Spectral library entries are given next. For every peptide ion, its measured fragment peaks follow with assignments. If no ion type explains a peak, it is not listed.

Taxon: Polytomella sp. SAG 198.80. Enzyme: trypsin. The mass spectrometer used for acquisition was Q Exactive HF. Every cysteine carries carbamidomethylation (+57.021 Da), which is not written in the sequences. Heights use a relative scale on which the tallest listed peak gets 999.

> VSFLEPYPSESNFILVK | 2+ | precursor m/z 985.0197
120.081 <30> (imm F)
235.107 <20> (int. SF)
243.133 <29> (int. LE)
314.134 <12> (int. PSE)
316.166 <102> (b3-H2O+)
330.182 <12> (int. SFL-H2O)
334.176 <48> (b3+)
348.192 <37> (int. SFL)
390.204 <16> (int. FLE)
419.264 <26> (a4+)
445.206 <23> (int. PYPS)
447.262 <15> (b4+)
462.233 <14> (int. SNFI)
472.348 <12> (y4+)
477.235 <51> (int. SFLE)
515.208 <25> (int. PSESN)
548.305 <14> (a5+)
558.293 <16> (b5-H2O+)
567.312 <69> (y10++)
574.247 <34> (int. PYPSE)
576.304 <15> (b5+)
619.415 <20> (y5+)
648.844 <16> (y11++)
662.276 <88> (int. PSESNF)
733.461 <29> (y6+)
820.493 <65> (y7+)
949.530 <33> (y8+)
1133.617 <733> (y10+)
1296.673 <88> (y11+)
1375.715 <77> (y12-H2O+)
1393.736 <999> (y12+)
1504.757 <84> (y13-H2O+)
1522.762 <65> (y13+)
Certainty: secure, 99%

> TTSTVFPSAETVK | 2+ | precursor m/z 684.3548
120.081 <32> (imm F)
129.102 <51> (y1-H2O+)
130.086 <32> (y1-NH3+)
185.092 <32> (b2-H2O+)
203.102 <57> (b2+)
272.124 <42> (b3-H2O+)
347.228 <41> (y3+)
373.173 <105> (b4-H2O+)
385.173 <50> (int. PSAE)
476.269 <38> (y4+)
486.217 <56> (int. PSAET)
547.311 <52> (y5+)
585.288 <65> (int. PSAETV)
634.341 <84> (y6+)
713.375 <44> (y7-H2O+)
731.391 <999> (y7+)
860.451 <68> (y8-H2O+)
878.460 <918> (y8+)
977.524 <225> (y9+)
1021.478 <318> (b10+)
1078.578 <70> (y10+)
1122.538 <269> (b11+)
1165.607 <281> (y11+)
Certainty: secure, 99%

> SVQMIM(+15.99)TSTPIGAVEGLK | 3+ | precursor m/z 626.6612
101.071 <13> (imm Q)
129.102 <34> (y1-H2O+)
130.086 <15> (y1-NH3+)
147.113 <32> (y1+)
159.113 <73> (y3++)
169.097 <22> (b2-H2O+)
187.108 <30> (b2+)
228.134 <27> (int. GAV)
315.166 <85> (b3+)
317.219 <30> (y3+)
339.203 <26> (int. PIGA)
362.173 <14> (int. IM(+15.99)T)
392.167 <15> (int. MIM(+15.99))
442.266 <68> (y9++)
545.328 <50> (y5+)
559.292 <42> (b5+)
616.365 <32> (y6+)
673.389 <611> (y7+)
786.470 <139> (y8+)
883.521 <999> (y9+)
Certainty: probable, 95%

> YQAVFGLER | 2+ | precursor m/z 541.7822
120.080 <26> (imm F)
136.075 <128> (imm Y)
158.091 <12> (y1-NH3+)
175.118 <103> (y1+)
275.101 <14> (b2-NH3+)
287.134 <10> (y2-NH3+)
292.127 <86> (b2+)
304.160 <41> (y2+)
363.164 <52> (b3+)
457.234 <23> (y4-NH3+)
474.265 <58> (y4+)
621.331 <268> (y5+)
720.402 <227> (y6+)
791.435 <999> (y7+)
902.468 <238> (y8-NH3+)
Certainty: secure, 99%

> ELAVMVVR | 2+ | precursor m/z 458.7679
158.092 <32> (y1-NH3+)
175.119 <227> (y1+)
215.139 <235> (a2+)
243.134 <81> (b2+)
257.160 <74> (y2-NH3+)
274.187 <57> (y2+)
296.160 <36> (b3-H2O+)
302.153 <38> (int. AVM)
314.170 <48> (b3+)
373.255 <174> (y3+)
395.229 <37> (b4-H2O+)
401.219 <43> (int. AVMV)
504.295 <994> (y4+)
603.363 <516> (y5+)
674.401 <999> (y6+)
Certainty: secure, 99%

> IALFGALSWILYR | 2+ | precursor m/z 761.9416
120.081 <32> (imm F)
157.133 <15> (a2+)
175.119 <21> (y1+)
185.128 <46> (b2+)
242.150 <11> (int. GAL)
276.132 <16> (int. FGA)
298.210 <22> (b3+)
318.181 <16> (int. LFG)
387.198 <15> (int. LSW)
451.267 <24> (y3+)
837.452 <300> (y6+)
950.538 <169> (y7+)
1021.569 <153> (y8+)
1078.599 <999> (y9+)
1225.665 <846> (y10+)
1338.750 <202> (y11+)
Certainty: secure, 99%